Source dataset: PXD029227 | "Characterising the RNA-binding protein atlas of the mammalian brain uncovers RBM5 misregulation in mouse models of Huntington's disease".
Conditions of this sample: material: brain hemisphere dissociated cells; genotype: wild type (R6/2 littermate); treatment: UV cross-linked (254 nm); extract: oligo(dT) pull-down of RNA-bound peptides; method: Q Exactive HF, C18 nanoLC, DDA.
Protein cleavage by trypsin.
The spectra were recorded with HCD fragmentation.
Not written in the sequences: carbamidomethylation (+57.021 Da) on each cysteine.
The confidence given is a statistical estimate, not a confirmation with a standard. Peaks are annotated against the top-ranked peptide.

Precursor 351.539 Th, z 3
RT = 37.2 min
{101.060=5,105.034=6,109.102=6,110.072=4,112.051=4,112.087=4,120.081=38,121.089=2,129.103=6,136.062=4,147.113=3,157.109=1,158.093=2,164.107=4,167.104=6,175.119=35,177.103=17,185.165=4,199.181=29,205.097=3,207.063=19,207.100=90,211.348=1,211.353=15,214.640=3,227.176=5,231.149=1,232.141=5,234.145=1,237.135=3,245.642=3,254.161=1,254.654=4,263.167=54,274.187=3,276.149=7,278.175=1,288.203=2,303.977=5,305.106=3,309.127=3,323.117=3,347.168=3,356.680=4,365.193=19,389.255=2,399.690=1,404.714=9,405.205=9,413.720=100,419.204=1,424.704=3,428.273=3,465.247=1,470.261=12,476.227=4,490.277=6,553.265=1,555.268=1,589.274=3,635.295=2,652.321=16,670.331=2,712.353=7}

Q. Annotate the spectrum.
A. 413.720 y(6)++; 175.119 y(1); 199.181 a(2); 365.193 y(5)++; 652.321 internal PPRWD; 470.261 y(7)++; 405.205 y(6)-NH3++; 404.714 y(6)-H2O++; 712.353 y(5)-NH3; 276.149 y(6)+++; 227.176 b(2); 112.087 Imm-R-NH3; 356.680 y(5)-NH3++; 476.227 y(3); 158.093 y(1)-NH3; 157.109 y(1)-H2O; 555.268 internal PRWD

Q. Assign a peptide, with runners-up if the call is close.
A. {"ILPPRWDR": 0.99}